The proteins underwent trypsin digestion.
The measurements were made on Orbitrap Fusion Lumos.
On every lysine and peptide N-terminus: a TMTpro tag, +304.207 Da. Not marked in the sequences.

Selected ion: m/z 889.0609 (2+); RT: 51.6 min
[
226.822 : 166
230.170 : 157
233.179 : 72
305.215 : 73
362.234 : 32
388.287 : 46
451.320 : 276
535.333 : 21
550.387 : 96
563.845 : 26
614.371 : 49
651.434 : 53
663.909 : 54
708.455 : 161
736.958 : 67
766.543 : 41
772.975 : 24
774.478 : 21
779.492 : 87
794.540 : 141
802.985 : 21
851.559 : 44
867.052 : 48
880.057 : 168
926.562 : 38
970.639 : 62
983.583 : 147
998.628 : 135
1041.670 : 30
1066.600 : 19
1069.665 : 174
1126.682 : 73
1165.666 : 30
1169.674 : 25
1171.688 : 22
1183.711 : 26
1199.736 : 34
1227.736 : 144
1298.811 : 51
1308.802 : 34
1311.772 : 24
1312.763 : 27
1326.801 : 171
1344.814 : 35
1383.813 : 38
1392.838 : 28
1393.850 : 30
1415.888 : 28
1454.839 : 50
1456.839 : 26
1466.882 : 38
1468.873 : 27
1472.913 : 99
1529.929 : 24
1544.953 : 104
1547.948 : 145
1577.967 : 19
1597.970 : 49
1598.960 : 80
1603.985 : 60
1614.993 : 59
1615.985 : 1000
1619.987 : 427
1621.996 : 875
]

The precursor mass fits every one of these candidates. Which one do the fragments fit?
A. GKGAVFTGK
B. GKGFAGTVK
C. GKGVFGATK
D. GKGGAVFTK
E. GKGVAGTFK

B

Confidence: confident
Peak annotations: 305.215 -> intact tag, 362.234 -> b1, 451.320 -> y1, 535.333 -> b5++, 550.387 -> y2, 563.845 -> b6++, 614.371 -> b7++, 651.434 -> y3, 663.909 -> b8++, 708.455 -> y4, 766.543 -> a2, 779.492 -> y5, 794.540 -> b2, 851.559 -> b3, 880.057 -> p-H2O++, 926.562 -> y6, 983.583 -> y7, 998.628 -> b4, 1041.670 -> a5, 1069.665 -> b5, 1126.682 -> b6, 1199.736 -> a7, 1227.736 -> b7, 1298.811 -> a8, 1308.802 -> b8-H2O, 1326.801 -> b8, 1415.888 -> y8